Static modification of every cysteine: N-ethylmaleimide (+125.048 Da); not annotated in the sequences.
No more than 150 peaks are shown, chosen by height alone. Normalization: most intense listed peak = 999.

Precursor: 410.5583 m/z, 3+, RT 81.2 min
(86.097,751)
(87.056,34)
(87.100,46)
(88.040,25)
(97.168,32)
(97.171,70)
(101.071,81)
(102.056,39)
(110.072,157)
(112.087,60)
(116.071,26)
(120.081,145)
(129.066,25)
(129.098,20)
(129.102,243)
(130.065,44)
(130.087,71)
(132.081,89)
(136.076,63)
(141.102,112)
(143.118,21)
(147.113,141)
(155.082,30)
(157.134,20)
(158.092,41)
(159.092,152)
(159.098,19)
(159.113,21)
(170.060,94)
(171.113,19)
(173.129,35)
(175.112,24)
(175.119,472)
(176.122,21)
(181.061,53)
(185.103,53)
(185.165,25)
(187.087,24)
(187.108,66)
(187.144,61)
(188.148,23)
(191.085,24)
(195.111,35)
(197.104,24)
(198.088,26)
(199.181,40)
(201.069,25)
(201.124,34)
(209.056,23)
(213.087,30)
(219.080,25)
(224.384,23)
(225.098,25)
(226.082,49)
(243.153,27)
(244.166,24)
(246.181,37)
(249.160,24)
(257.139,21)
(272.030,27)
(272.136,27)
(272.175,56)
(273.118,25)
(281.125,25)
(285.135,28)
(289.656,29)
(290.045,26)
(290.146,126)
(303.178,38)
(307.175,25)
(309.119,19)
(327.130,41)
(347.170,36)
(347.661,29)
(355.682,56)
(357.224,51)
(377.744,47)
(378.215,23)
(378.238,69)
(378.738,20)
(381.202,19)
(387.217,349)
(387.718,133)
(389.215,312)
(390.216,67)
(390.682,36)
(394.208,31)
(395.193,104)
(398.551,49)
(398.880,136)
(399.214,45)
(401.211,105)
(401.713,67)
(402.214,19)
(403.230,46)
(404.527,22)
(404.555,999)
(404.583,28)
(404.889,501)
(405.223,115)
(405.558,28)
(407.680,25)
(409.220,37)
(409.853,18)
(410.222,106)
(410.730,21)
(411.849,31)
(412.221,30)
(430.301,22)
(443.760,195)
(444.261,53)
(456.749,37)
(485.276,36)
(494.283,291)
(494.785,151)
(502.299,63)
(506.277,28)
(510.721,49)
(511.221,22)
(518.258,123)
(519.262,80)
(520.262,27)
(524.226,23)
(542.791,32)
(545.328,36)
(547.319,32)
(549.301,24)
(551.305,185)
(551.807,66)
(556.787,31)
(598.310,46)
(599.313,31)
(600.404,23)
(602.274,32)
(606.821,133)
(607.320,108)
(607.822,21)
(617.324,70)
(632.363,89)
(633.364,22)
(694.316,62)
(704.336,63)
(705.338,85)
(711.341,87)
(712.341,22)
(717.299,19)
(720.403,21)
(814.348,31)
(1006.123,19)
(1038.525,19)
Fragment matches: 86.097: immonium L/I, 87.056: immonium N, 87.100: immonium L/I 13C, 88.040: immonium D, 101.071: a1+, 112.087: immonium R-NH3, 158.092: y1-NH3+, 175.119: y1+, 176.122: y1+ 13C, 195.111: y3++, 225.098: b2-H2O+, 226.082: b2-NH3+, 272.136: y2-H2O+, 273.118: y2-NH3+, 290.146: y2+, 307.175: b5++, 327.130: b3-NH3+, 355.682: b6-H2O++, 378.215: y6-H2O++, 387.217: y6++, 387.718: y6++ 13C, 389.215: y3+, 390.216: y3+ 13C, 404.555: prec-H2O+++, 404.889: prec-H2O+++ 13C, 405.223: prec-H2O+++ 13C2, 405.558: prec-H2O+++ 13C3, 412.221: b7-H2O++, 443.760: y7++, 444.261: y7++ 13C, 485.276: y4-NH3+, 494.283: y8++, 494.785: y8++ 13C, 502.299: y4+, 542.791: y9-NH3++, 551.305: y9++, 551.807: y9++ 13C, 617.324: y5+, 711.341: b6-NH3+, 712.341: b6-NH3+ 13C, 1038.525: b9-NH3+
Interpretation: QNTIRDIVDR
Probability: 99%
Mods: none | Chemical formula: C50H88N18O18 | Error: +0.5 ppm | Intensity explained: 53% | Bonds covered: 9 of 9 | Protein match: Lysophosphatidylcholine acyltransferase (LPCAT, Q0KHU5) | Protein positions: 208-217 | Taxon: Drosophila melanogaster | Order not shown by the fragments: none

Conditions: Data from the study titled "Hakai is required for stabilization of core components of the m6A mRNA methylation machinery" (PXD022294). The sample comes from Drosophila melanogaster. Experimental condition: strain: S2R+; material: cells; genotype: control knockdown (lacZ dsRNA). The protein sample was treated with trypsin for digestion. Note that the data were acquired on Q Exactive Plus with HCD fragmentation.